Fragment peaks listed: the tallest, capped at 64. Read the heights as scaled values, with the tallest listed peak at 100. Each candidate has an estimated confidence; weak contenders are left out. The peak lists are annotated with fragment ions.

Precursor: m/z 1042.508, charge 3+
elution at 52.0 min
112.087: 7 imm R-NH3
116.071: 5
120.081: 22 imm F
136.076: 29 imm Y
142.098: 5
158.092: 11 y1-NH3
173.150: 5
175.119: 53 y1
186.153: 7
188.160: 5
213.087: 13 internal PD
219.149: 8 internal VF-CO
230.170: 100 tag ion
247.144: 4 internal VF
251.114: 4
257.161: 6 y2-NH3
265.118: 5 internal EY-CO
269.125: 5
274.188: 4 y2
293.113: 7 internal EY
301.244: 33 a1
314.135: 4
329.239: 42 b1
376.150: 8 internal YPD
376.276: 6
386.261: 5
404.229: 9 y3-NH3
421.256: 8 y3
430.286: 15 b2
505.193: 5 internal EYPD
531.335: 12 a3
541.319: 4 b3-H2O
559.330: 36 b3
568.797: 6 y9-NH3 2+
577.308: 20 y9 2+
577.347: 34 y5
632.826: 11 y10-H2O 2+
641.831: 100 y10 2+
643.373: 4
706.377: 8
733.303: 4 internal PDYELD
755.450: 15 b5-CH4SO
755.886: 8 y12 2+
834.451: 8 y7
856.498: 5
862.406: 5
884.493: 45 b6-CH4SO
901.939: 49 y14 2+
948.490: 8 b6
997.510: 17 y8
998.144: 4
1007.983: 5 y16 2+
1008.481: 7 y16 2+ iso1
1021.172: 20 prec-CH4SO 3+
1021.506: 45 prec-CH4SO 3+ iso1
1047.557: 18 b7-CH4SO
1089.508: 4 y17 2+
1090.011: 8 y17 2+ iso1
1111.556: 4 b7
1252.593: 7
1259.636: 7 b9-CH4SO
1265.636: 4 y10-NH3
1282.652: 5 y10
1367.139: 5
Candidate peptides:
1) (+229.16)-VTEM(+15.99)LEYPDYELDERYQEGVFVR - secure, 99%
Modified residues: a TMT 6/10/11-plex tag on the N-terminus and oxidation on M4
Monoisotopic mass: 3124.4902 Da
Matched intensity: 91%
Taxon: Mus musculus
Precursor neutral mass: 3124.502 Da
Order not fixed by the main ion series: M4-E6, P8-D9, Y10-E11, L12-D13, Q17-E18, G19-V20

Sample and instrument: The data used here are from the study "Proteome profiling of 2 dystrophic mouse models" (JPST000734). Source organism: Mus musculus. The sample: strain: C57BL/6 background; material: tibialis anterior muscle; health: mixed: healthy and Duchenne muscular dystrophy models; multiplexed genotypes: wild type, mdx, mdx52 (3 mice each); fraction: IEF fraction 18. Proteins were digested with trypsin. Instrument: Q Exactive; fragmentation: HCD.